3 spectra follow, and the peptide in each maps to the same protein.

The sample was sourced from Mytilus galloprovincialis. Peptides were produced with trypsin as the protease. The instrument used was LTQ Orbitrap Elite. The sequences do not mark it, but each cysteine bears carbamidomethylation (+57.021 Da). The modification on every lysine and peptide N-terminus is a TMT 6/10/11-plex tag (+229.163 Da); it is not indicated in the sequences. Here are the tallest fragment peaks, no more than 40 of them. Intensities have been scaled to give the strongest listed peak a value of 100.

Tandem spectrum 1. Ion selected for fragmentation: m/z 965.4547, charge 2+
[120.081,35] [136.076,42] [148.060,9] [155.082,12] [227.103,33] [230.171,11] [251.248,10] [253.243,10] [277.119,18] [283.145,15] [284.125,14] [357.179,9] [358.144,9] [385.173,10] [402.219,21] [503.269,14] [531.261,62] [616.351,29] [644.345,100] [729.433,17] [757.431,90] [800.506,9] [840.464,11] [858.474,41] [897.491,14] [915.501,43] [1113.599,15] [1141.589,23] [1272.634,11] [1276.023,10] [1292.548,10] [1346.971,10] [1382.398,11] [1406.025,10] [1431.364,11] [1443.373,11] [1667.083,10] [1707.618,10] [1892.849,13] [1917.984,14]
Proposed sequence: GDEIITGPEMYFEAE [0.99]
Fragment matches: 644.345 is b4, 757.431 is b5, 531.261 is b3, 915.501 is b7, 136.076 is Imm-Y, 858.474 is b6, 120.081 is Imm-F, 227.103 is int PE, 616.351 is a4, 1141.589 is b9, 402.219 is b2, 277.119 is int FE, 729.433 is a5, 1113.599 is a9, 284.125 is int GPE, 897.491 is b7-H2O, 503.269 is a3, 155.082 is int GP, 230.171 is intact tag, 1272.634 is b10, 840.464 is b6-H2O, 385.173 is int TGPE, 358.144 is int PEM, 148.060 is y1

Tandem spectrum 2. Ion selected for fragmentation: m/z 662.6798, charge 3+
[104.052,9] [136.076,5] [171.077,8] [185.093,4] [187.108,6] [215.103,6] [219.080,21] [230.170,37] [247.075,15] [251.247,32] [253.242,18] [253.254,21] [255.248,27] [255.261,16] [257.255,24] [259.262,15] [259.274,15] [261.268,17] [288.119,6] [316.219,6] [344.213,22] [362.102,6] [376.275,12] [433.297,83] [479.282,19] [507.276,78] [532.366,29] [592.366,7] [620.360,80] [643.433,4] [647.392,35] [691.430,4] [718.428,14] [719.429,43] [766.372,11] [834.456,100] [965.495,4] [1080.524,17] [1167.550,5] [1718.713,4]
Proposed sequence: NYLVDMDSTADVGK [0.99]
Fragment matches: 834.456 is b5, 433.297 is y2, 620.360 is b3, 507.276 is b2, 719.429 is b4, 230.170 is intact tag, 647.392 is y4, 532.366 is y3, 344.213 is b1, 219.080 is int DM-CO, 479.282 is a2, 1080.524 is b7, 247.075 is int DM, 718.428 is y5, 376.275 is y1, 104.052 is Imm-M, 592.366 is a3, 215.103 is int VD, 187.108 is int VD-CO, 288.119 is int TAD, 316.219 is a1, 362.102 is int DMD, 1167.550 is b8, 136.076 is Imm-Y, 965.495 is b6, 691.430 is a4

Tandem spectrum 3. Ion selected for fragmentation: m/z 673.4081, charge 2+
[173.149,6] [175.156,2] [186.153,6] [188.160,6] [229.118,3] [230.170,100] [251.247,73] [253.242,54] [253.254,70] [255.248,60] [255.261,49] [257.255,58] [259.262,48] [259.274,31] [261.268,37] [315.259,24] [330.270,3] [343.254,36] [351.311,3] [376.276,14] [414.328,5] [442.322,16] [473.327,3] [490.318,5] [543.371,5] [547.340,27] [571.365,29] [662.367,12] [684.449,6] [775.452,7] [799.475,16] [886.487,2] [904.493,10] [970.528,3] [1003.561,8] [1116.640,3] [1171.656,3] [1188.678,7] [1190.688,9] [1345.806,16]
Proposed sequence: LVEIDGNK [0.99]
Fragment matches: 230.170 is intact tag, 343.254 is b1, 571.365 is b3, 547.340 is y3, 315.259 is a1, 442.322 is b2, 1345.806 is parent, 799.475 is b5, 376.276 is y1, 662.367 is y4, 904.493 is y6, 1003.561 is y7, 775.452 is y5, 684.449 is b4, 543.371 is a3, 490.318 is y2, 414.328 is a2, 886.487 is y6-H2O

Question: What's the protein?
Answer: Hemicentin (MGAL_10B047027, A0A8B6FU41).